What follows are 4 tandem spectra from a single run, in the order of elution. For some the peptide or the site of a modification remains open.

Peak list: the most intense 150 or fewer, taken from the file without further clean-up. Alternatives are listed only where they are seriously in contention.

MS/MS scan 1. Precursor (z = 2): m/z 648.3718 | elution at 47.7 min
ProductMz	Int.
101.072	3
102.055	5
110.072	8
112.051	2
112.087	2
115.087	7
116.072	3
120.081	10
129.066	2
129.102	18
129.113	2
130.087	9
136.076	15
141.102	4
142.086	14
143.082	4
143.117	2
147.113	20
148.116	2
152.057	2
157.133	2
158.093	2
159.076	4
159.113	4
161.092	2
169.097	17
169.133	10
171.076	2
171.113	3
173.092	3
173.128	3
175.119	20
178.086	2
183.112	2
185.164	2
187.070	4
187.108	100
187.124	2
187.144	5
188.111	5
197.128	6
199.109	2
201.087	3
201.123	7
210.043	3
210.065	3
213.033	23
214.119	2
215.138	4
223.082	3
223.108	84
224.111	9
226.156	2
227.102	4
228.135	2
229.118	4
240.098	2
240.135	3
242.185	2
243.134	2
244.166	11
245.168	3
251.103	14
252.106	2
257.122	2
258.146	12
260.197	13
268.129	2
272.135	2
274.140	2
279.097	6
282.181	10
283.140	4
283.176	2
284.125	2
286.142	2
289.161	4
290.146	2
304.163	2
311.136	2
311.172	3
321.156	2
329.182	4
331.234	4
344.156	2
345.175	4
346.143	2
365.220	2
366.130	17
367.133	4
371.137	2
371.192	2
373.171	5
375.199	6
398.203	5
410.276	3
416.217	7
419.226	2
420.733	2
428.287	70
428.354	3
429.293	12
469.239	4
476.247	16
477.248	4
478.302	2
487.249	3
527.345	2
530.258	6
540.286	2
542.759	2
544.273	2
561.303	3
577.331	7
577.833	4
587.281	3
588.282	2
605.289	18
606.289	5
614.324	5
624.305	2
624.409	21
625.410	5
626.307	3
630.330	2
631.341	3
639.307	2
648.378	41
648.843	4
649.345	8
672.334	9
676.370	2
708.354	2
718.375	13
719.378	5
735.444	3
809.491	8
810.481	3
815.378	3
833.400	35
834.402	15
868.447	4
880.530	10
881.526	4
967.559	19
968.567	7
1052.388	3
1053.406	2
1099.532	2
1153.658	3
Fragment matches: 428.287 (y4+), 624.409 (y6+), 147.113 (y1+), 967.559 (y10+), 129.102 (y1-H2O+), 260.197 (y2+), 429.293 (y4+ 13C), 880.530 (y9+), 282.181 (internal PAL), 130.087 (y1-NH3+), 672.334 (b7+), 809.491 (y8+), 968.567 (y10+ 13C), 577.331 (y11++), 416.217 (b4+), 115.087 (a2+), 398.203 (b4-H2O+), 625.410 (y6+ 13C), 469.239 (b5-H2O+), 331.234 (y3+), 329.182 (b3+), 283.140 (internal GQP), 345.175 (internal AK[Carboxymethyl]S), 143.082 (b2+), 881.526 (y9+ 13C), 577.833 (y11++ 13C), 868.447 (b9+), 311.172 (b3-H2O+), 487.249 (b5+), 101.072 (imm(Q)), 735.444 (y7-NH3+), 1153.658 (y11+), 410.276 (y4-H2O+), 242.185 (y2-H2O+), 544.273 (b6+), 344.156 (internal SAGQ), 365.220 (internal PVPA), 478.302 (internal PVPAL), 257.122 (internal AGQ), 148.116 (y1+ 13C)
Best hit: AAK[Carboxymethyl]SAGQPVPALK (prob. 75%); alternatively another sequence or form (prob. 25%)

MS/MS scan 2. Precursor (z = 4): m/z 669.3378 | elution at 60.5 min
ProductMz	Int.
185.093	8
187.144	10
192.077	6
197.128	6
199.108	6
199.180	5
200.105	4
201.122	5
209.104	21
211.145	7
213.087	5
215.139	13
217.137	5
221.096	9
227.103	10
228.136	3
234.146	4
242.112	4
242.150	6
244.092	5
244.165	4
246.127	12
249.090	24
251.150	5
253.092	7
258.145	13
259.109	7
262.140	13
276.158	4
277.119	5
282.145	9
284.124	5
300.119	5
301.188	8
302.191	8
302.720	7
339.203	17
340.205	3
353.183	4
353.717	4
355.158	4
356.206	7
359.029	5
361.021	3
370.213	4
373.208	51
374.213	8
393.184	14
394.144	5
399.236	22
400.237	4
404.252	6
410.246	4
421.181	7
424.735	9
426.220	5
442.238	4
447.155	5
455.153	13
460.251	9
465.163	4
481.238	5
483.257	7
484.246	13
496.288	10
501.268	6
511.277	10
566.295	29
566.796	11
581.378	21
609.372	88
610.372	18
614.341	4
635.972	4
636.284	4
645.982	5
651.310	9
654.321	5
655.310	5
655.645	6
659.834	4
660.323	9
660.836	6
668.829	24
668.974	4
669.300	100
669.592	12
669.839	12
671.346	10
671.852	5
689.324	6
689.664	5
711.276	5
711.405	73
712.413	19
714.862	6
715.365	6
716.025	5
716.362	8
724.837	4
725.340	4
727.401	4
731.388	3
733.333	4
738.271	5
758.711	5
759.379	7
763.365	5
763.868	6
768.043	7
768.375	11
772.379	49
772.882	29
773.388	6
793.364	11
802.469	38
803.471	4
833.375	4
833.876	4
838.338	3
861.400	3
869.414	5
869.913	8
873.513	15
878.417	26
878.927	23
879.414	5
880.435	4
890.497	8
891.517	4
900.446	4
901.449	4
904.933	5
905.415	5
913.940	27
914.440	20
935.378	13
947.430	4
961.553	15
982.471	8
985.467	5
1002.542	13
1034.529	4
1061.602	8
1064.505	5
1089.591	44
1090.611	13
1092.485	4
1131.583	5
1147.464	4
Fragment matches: 609.372 (b5+), 711.405 (y6+), 373.208 (y3+), 772.379 (b14++), 1089.591 (b10+), 566.295 (y10++), 772.882 (b14++ 13C), 913.940 (b17++), 878.417 (b16++), 878.927 (b16++ 13C), 399.236 (b3+), 209.104 (internal AH), 581.378 (a5+), 914.440 (b17++ 13C), 712.413 (y6+ 13C), 610.372 (b5+ 13C), 339.203 (internal PIQ), 961.553 (b9+), 484.246 (y4-NH3+), 258.145 (y2-H2O+), 455.153 (internal HDSD), 566.796 (y10++ 13C), 768.375 (b21+++ 13C), 793.364 (y14++), 671.346 (b12++), 496.288 (b4+), 227.103 (internal EP), 282.145 (internal PP[Oxidation]A), 460.251 (y8++), 424.735 (y7++), 869.913 (b16-NH3++), 185.093 (internal P[Oxidation]A), 374.213 (y3+ 13C), 982.471 (b18++), 890.497 (b8+), 421.181 (internal PDAH), 483.257 (y4-H2O+), 759.379 (y21+++), 211.145 (internal PL), 253.092 (internal HD), 356.206 (y6++), 768.043 (b21+++), 199.108 (internal EP-CO), 763.868 (b14-NH3++), 242.150 (internal IQ), 714.862 (b13++), 655.645 (b18+++ 13C), 773.388 (b14++ 13C2), 715.365 (b13++ 13C), 501.268 (y4+), 689.324 (y19+++), 905.415 (b17-NH3++), 481.238 (internal PP[Oxidation]AAQ), 655.310 (b18+++), 763.365 (b14-H2O++), 213.087 (internal DP), 1131.583 (y10+), 671.852 (b12++ 13C), 300.119 (internal SDP), 284.124 (internal PDA), 869.414 (b16-H2O++), 904.933 (b17-H2O++), 689.664 (y19+++ 13C), 724.837 (y13++), 614.341 (y5+), 1034.529 (y9+), 725.340 (y13++ 13C), 353.717 (b6++), 276.158 (y2+), 353.183 (internal PP[Oxidation]AA), 410.246 (b7++), 400.237 (b3+ 13C), 340.205 (internal PIQ 13C)
Best hit: RIEPLPP[Oxidation]AAQHDSDPDAHPIQPEK (prob. 35%); alternatively RIEPLP[Oxidation]PAAQHDSDPDAHPIQPEK (prob. 35%); alternatively another sequence or form (prob. 30%)
Localization is not certain.

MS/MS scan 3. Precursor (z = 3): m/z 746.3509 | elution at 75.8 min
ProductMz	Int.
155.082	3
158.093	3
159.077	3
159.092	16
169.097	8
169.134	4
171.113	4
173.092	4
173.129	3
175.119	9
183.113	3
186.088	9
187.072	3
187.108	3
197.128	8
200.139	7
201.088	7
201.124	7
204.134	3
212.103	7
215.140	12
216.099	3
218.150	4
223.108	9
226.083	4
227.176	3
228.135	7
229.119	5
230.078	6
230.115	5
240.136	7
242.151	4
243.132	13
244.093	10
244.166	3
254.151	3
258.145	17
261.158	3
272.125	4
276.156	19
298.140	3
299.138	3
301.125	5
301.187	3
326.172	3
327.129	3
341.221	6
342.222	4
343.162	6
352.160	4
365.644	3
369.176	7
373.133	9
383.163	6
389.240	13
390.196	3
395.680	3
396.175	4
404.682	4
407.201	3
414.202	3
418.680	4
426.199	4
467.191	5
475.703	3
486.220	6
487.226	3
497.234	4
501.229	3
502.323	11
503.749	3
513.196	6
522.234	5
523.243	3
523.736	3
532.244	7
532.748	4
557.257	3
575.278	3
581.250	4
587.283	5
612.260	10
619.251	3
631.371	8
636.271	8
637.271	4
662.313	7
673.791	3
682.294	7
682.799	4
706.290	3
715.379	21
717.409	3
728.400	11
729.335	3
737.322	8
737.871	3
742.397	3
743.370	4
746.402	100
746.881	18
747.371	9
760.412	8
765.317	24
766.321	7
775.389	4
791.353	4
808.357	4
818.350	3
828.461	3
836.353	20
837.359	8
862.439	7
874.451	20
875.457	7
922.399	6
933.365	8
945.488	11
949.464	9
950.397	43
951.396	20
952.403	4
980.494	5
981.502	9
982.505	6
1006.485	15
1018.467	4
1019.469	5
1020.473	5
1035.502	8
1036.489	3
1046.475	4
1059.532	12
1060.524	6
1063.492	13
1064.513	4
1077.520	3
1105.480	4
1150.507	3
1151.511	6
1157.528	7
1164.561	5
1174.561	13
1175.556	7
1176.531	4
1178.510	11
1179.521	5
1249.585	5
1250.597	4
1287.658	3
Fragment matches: 950.397 (b8+), 765.317 (b6+), 836.353 (b7+), 874.451 (y7+), 951.396 (b8+ 13C), 276.156 (y2+), 258.145 (y2-H2O+), 1174.561 (y10+), 1063.492 (b9+), 389.240 (y3+), 243.132 (internal EL), 1059.532 (y9+), 215.140 (internal EL-CO), 945.488 (y8+), 502.323 (y4+), 1178.510 (b10+), 244.093 (internal NE), 373.133 (internal NEE), 223.108 (a2+), 186.088 (internal AN), 636.271 (b5+), 760.412 (y6+), 737.322 (a6+), 631.371 (y5+), 933.365 (b8-NH3+), 837.359 (b7+ 13C), 532.244 (b9++), 766.321 (b6+ 13C), 1157.528 (y10-NH3+), 875.457 (y7+ 13C), 201.088 (internal EA), 201.124 (internal LD-CO), 200.139 (internal NL-CO), 1175.556 (y10+ 13C), 228.135 (internal NL), 682.294 (b12++), 486.220 (internal NEEL), 922.399 (a8+), 230.078 (internal DN), 383.163 (b6++), 343.162 (internal NLD), 229.119 (internal LD), 522.234 (b4+), 467.191 (b8-NH3++), 1179.521 (b10+ 13C), 682.799 (b12++ 13C), 581.250 (b10-NH3++), 808.357 (a7+), 173.092 (internal EA-CO), 637.271 (b5+ 13C), 952.403 (b8+ 13C2), 418.680 (b7++), 226.083 (internal NE-H2O), 532.748 (b9++ 13C), 216.099 (internal NE-CO), 1150.507 (a10+), 475.703 (b8++), 742.397 (y6-H2O+), 523.243 (b4+ 13C), 158.093 (internal AN-CO), 1287.658 (y11+), 407.201 (b3+), 818.350 (b7-H2O+), 227.176 (internal LI), 673.791 (b12-NH3++), 523.736 (b9-NH3++), 487.226 (internal NEEL 13C), 619.251 (b5-NH3+), 414.202 (internal ANLD)
Best hit: SYRDNEANLDNANEELIEK (prob. 99%)
PTMs: none | Monoisotopic mass: 2236.0244 Da | Precursor mass error: +2.9 ppm

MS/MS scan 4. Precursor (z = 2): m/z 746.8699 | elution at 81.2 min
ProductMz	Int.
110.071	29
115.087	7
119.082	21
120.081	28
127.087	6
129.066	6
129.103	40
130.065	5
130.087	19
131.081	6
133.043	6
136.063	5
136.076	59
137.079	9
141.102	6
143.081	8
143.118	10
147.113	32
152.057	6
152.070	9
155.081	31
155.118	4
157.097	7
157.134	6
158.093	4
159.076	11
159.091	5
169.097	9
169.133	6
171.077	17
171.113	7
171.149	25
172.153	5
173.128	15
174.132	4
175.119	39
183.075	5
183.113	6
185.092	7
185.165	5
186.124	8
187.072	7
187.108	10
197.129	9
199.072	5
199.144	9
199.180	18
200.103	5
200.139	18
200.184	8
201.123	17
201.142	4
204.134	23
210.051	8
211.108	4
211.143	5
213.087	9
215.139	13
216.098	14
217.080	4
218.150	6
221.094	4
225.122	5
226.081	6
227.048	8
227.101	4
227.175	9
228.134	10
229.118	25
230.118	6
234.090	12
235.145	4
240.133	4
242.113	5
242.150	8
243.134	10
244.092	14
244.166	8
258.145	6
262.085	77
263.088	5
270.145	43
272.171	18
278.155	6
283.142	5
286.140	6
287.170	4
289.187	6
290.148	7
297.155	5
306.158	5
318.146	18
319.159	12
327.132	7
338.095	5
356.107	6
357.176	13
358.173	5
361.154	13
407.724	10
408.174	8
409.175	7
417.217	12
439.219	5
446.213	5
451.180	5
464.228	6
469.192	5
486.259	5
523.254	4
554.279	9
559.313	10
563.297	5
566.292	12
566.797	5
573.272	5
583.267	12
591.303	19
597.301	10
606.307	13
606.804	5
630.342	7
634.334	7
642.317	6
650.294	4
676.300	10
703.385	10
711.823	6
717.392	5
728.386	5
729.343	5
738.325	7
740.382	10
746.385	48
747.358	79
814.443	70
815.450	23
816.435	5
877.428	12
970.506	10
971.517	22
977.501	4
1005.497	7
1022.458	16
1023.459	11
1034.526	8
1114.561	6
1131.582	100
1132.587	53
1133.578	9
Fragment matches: 1131.582 (y11+), 262.085 (b2+), 814.443 (y8+), 136.076 (imm(Y)), 1132.587 (y11+ 13C), 175.119 (y1+), 815.450 (y8+ 13C), 318.146 (internal PGY), 361.154 (b3+), 566.292 (y11++), 234.090 (a2+), 407.724 (y8++), 137.079 (imm(Y) 13C), 1034.526 (y10+), 1114.561 (y11-NH3+), 133.043 (imm(C(cam))), 717.392 (y7+), 566.797 (y11++ 13C), 263.088 (b2+ 13C), 977.501 (y9+), 158.093 (y1-NH3+)
Best hit: TC[Carbamidomethyl]VPGYPSAPSSIR isolated at M+1 (prob. 85%); alternatively another sequence or form (prob. 15%)
PTMs: carbamidomethylation on C2 | Monoisotopic mass: 1490.7188 Da

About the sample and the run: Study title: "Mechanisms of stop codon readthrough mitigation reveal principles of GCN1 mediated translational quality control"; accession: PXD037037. Organisms in this study: Caenorhabditis elegans and Homo sapiens. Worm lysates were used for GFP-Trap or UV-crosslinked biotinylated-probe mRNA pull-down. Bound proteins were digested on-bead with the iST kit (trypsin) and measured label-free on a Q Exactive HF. Proteins were cut into peptides with trypsin. Tandem mass spectra were obtained on Q Exactive HF by means of HCD fragmentation.